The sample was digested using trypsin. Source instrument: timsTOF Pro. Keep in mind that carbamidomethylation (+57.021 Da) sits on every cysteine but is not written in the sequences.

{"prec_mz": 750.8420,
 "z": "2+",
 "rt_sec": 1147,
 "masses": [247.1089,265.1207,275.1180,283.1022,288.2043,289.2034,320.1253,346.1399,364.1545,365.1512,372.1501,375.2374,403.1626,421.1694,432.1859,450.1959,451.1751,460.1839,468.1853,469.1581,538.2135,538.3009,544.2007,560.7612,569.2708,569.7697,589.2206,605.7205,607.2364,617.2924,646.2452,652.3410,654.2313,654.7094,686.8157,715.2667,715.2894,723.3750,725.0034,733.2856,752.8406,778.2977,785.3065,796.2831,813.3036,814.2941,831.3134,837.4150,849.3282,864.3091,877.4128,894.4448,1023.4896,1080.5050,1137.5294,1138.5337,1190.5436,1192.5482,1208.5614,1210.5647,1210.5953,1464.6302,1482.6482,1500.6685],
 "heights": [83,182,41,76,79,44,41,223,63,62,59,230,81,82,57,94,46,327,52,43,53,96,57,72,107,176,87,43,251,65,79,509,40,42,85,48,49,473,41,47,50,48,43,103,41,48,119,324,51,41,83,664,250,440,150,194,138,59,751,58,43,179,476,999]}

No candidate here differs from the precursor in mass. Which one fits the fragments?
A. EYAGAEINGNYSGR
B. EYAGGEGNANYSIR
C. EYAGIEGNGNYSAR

The answer is B. Ion types: b and y; matched: 6 for A, 17 for B and 6 for C.

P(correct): 0.99
Identified fragments: 288.20: y2+; 375.24: y3+; 538.30: y4+; 652.34: y5+; 723.38: y6+; 837.42: y7+; 894.44: y8+; 1023.49: y9+; 1080.51: y10+; 1137.53: y11+; 569.27: y11++; 1208.56: y12+; 364.15: b3+; 421.17: b4+; 607.24: b6+; 778.30: b8+; 849.33: b9+; 877.41: y8-NH3+; 560.76: y11-NH3++; 1190.54: y12-H2O+; 346.14: b3-H2O+; 403.16: b4-H2O+; 460.18: b5-H2O+; 589.22: b6-H2O+; 646.25: b7-H2O+; 831.31: b9-H2O+; 265.12: a2+; 1500.67: parent+; 372.15: int(EGNA); 1138.53: y11+ isotope